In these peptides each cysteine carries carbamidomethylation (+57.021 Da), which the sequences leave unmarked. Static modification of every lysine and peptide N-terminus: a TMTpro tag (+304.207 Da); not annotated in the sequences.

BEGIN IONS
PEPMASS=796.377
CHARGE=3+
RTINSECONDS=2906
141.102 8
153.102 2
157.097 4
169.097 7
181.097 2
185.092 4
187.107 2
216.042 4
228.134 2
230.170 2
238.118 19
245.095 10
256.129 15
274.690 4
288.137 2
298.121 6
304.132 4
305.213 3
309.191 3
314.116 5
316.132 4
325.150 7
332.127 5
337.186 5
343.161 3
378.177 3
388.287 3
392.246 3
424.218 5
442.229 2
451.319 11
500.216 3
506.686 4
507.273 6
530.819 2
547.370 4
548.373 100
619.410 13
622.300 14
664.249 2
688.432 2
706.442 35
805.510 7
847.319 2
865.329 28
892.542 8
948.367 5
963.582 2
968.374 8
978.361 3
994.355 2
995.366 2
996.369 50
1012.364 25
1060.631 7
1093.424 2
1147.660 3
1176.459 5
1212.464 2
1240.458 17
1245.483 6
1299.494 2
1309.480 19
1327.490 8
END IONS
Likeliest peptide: SDDY(+79.97)MPM(+15.99)SPASVSAPK [weak, 55%]; SDDY(+79.97)M(+15.99)PMSPASVSAPK [weak, 40%]
Same sequence; the site is what is uncertain.
Species: Homo sapiens
Assignments for the first candidate: 548.373 = y2 | 996.369 = b5 | 706.442 = y4 | 865.329 = b4 | 238.118 = int. SPA-H2O | 1309.480 = b8-H2O | 1240.458 = b7 | 256.129 = int. SPA | 622.300 = b3 | 619.410 = y3 | 451.319 = y1 | 245.095 = int. PM(+15.99) | 1327.490 = b8 | 968.374 = a5 | 892.542 = y6 | 141.102 = int. PA-CO | 805.510 = y5 | 169.097 = int. PA | 1060.631 = y8 | 507.273 = b2 | 332.127 = int. PM(+15.99)S | 1176.459 = b7-CH4SO | 314.116 = int. PM(+15.99)S-H2O | 274.690 = y2++ | 185.092 = int. SP | 157.097 = int. SP-CO | 216.042 = imm Y(ph) | 305.213 = tag ion | 500.216 = int. PM(+15.99)SPA | 392.246 = b1 | 343.161 = int. SPAS | 978.361 = b5-H2O | 1147.660 = y9 | 847.319 = b4-H2O | 442.229 = int. PASVS | 1299.494 = a8 | 187.107 = int. SV | 963.582 = y7 | 530.819 = y8++ | 688.432 = y4-H2O | 1093.424 = b6 | 1212.464 = a7

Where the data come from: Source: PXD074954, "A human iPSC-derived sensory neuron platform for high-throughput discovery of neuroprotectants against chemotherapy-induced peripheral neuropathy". Origin (species): Homo sapiens. The sample was digested using trypsin. Acquisition details: instrument Orbitrap Ascend, fragmentation HCD.